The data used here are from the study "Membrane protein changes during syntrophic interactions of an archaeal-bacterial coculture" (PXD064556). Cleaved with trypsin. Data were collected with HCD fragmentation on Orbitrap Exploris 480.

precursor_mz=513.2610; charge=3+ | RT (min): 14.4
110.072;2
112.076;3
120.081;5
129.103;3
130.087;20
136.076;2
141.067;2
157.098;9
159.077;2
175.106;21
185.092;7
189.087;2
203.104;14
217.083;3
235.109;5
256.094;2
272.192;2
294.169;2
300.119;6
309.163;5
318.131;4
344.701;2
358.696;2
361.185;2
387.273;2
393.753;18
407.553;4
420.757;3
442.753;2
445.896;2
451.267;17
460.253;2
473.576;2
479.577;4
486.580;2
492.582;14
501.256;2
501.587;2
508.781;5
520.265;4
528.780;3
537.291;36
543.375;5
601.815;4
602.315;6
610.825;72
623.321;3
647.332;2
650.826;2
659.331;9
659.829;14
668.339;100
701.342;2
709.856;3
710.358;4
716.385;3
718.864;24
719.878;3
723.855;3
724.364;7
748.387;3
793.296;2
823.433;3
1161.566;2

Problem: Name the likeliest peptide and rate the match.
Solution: TTDFGDDKDRVLR
Probability: 99%
Not ruled out: -

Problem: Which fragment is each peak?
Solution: 387.273 is y3, 543.375 is y4, 272.192 is y4^2, 393.753 is y6^2, 451.267 is y7^2, 508.781 is y8^2, 537.291 is y9^2, 610.825 is y10^2, 407.553 is y10^3, 668.339 is y11^2, 445.896 is y11^3, 718.864 is y12^2, 479.577 is y12^3, 203.104 is b2, 318.131 is b3, 442.753 is y7-NH3^2, 528.780 is y9-NH3^2, 601.815 is y10-H2O^2, 602.315 is y10-NH3^2, 659.331 is y11-H2O^2, 659.829 is y11-NH3^2, 709.856 is y12-H2O^2, 185.092 is b2-H2O, 300.119 is b3-H2O, 175.106 is a2, 189.087 is internal TD-CO, 217.083 is internal TD, 120.081 is immonium F, 710.358 is y12-H2O^2+i